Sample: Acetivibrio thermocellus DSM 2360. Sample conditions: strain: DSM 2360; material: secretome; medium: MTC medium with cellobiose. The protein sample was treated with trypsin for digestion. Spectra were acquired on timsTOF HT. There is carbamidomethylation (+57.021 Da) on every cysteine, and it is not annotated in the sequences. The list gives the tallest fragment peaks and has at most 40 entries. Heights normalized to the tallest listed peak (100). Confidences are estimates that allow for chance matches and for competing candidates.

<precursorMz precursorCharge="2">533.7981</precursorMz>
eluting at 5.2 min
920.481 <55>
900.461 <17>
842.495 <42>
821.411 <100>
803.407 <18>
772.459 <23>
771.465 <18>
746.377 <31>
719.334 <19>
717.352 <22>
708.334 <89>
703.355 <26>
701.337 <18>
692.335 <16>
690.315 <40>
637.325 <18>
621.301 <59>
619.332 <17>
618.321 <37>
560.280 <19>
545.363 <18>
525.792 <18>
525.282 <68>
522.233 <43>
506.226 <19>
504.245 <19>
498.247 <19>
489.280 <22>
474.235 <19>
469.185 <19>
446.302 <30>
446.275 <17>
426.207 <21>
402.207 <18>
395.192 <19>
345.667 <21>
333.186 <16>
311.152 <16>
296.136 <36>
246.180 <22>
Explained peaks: no assignments
ID: no peptide assigned
Precursor neutral mass: 1065.582 Da